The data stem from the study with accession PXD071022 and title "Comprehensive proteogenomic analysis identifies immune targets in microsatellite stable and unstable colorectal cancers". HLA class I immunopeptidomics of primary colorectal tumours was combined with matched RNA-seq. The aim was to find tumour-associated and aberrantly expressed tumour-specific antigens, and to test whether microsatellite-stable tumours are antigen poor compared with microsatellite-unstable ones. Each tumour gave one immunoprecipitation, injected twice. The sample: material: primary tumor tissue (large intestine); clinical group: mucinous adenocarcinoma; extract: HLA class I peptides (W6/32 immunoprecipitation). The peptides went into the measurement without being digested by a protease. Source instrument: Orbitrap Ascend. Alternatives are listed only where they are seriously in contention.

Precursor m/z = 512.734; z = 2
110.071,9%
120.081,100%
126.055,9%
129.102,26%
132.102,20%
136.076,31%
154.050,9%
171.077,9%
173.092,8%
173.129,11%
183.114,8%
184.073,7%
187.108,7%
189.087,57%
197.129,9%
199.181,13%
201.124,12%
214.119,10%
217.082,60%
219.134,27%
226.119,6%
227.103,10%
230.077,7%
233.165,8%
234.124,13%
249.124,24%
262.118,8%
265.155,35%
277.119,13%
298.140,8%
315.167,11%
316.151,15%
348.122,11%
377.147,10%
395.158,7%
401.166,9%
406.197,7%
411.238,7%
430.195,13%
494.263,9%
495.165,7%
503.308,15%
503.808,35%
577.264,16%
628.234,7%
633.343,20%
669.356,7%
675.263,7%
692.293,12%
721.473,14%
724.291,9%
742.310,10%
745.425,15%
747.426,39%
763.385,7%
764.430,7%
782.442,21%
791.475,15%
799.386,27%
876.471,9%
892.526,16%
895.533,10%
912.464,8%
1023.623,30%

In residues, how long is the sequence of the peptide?
9 residues in total.

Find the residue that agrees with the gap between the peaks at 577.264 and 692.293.
Observed difference: 115.029. Matching residue: aspartate (D). Residue mass: 115.027.

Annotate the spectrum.
y1 +I: 132.102
y2 +S: 219.134
b2 +SE: 217.082
b3 +V: 316.151
b4 +N: 430.195
b5 +F: 577.264
b6 +D: 692.293
y2-H2O: 201.124
y3-H2O: 315.167
b3-H2O: 298.140
b6-NH3: 675.263
a2: 189.087
NFD internal: 377.147
imm(F): 120.081

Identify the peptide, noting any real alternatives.
SEVNFDNSI (99%)
Probably co-isolated: KLLGELHTL, 2+, precursor 512.31. Ions: y6 669.356, y7 782.442, b7 791.475, b8 892.526